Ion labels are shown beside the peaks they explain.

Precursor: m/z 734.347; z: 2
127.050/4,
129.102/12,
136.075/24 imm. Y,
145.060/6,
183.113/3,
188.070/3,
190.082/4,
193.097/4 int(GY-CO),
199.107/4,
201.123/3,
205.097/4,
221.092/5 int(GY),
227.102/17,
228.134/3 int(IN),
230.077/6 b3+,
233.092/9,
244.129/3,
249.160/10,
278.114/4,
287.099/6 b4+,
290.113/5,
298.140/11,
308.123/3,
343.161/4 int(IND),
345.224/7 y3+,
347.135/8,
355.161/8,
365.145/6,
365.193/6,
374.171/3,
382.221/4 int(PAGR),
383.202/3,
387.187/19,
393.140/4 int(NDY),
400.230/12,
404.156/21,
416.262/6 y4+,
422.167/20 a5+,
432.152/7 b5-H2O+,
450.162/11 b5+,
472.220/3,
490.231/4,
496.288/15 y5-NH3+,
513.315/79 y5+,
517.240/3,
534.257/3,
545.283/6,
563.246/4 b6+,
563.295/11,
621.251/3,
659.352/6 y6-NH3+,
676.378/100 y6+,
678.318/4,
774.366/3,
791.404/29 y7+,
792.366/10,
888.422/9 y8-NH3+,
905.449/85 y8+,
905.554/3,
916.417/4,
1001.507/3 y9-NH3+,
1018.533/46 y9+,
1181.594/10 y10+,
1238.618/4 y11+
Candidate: GGN[Deamidated]GYINDYPAGRL
Match confidence: 95%
Theoretical neutral mass: 1466.6790 Da | Bond coverage: 9 of 13 | Protein: Isovaleryl-CoA dehydrogenase, mitochondrial (ivd-1, G5EEH6)

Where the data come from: Species sampled: Caenorhabditis elegans. The protease used was chymotrypsin.